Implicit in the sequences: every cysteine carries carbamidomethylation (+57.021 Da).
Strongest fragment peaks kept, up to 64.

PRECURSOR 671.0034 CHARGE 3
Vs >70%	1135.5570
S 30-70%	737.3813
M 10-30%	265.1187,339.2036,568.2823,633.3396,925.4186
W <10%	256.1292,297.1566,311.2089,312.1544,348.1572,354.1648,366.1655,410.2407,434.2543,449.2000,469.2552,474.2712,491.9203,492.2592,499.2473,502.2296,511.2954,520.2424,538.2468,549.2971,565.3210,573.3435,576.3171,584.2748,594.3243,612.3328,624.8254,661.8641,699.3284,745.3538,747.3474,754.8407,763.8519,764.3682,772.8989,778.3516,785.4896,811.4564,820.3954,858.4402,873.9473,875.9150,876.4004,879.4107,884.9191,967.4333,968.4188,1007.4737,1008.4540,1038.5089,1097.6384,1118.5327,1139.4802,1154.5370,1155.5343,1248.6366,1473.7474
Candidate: TYTTAPQIPIFNDDMKR
Conf.: secure
Close rivals: n/a
Elemental formula: C89H139N23O28S; Error: +0.2 ppm; Bonds covered: 10 of 16; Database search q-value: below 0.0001; From protein: Uncharacterized protein (MXAN_2036, Q1DAQ8); Location: 101-117; Organism: Myxococcus xanthus; Measured neutral mass: 2009.988 Da; Residues the ladder does not order: T1-Y2, P6-Q7, N12-D14, M15-R17
Marked peaks: 434.2543 is y3 | 778.3516 is y6 | 925.4186 is y7 | 1038.5089 is y8 | 1135.5570 is y9 | 568.2823 is y9^2 | 1248.6366 is y10 | 624.8254 is y10^2 | 1473.7474 is y12 | 737.3813 is y12^2 | 772.8989 is y13^2 | 873.9473 is y15^2 | 265.1187 is b2 | 366.1655 is b3 | 538.2468 is b5 | 1118.5327 is y9-17 | 348.1572 is b3-18 | 449.2000 is b4-18 | 520.2424 is b5-18 | 745.3538 is b7-18 | 858.4402 is b8-18 | 297.1566 is internal APQ | 339.2036 is internal PQI | 410.2407 is internal APQI

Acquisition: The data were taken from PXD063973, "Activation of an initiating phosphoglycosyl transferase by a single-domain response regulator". Organism: Myxococcus xanthus DK 1622. Conditions of this sample: strain: DK1622 background; material: cells. Digestion protease: trypsin. Instrument and fragmentation method: Orbitrap Exploris 480, HCD.